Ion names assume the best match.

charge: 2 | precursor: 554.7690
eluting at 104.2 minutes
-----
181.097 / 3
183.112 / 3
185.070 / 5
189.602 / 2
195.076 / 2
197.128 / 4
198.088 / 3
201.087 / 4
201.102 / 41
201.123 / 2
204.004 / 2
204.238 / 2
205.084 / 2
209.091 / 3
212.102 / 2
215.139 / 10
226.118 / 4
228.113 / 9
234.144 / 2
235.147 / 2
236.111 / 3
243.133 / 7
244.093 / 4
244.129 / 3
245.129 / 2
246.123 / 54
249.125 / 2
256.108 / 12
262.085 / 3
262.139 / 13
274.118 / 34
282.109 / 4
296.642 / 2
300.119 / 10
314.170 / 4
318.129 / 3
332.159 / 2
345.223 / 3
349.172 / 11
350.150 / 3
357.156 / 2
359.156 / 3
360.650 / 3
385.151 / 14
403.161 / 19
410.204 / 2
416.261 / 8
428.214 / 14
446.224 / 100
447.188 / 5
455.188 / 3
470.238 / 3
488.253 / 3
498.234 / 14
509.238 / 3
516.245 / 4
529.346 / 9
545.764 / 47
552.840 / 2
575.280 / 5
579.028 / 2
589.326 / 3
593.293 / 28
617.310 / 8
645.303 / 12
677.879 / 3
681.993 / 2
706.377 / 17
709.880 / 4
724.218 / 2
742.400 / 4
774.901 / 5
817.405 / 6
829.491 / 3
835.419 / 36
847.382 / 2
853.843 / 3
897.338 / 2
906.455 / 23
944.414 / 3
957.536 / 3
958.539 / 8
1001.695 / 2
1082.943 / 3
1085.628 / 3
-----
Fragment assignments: int. AE (201.09), int. EL-CO (215.14), int. EL (243.13), y2-H2O (244.13), int. FP (245.13), a2 (246.12), b2-H2O (256.11), y2 (262.14), b2 (274.12), int. PSD-H2O (282.11), int. PSD (300.12), int. AEL (314.17), int. FPS (332.16), y3 (349.17), b3-H2O (385.15), b3 (403.16), y4-H2O (428.21), y4 (446.22), int. FPSD (447.19), a4 (488.25), b4-H2O (498.23), b4 (516.25), parent-H2O²⁺ (545.76), y5-H2O (575.28), y5 (593.29), b5-H2O (645.30), y6 (706.38), y7-H2O (817.41), y7 (835.42), y8 (906.46), b8-H2O (944.41)
Top hit: W(+15.99)AELFPSDK
ID confidence: fairly high
Formula: C52H73N11O16 | Calculated monoisotopic mass: 1107.5237 Da | Share of listed intensity explained: 70% | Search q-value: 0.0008 | From protein: Bacteriochlorophyll a protein (fmoA, Q46393) | Protein positions: 239-247 | Species: Chlorobaculum tepidum

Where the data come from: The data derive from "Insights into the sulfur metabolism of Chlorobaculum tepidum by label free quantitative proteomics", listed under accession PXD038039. Sample origin: Chlorobaculum tepidum TLS. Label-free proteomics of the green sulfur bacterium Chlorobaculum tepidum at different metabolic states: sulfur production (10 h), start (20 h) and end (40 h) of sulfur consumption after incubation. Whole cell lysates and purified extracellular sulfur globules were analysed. Conditions of this sample: material: whole cell lysate; time: 20 hours post incubation. The proteins underwent trypsin digestion. How were the ions fragmented? By HCD.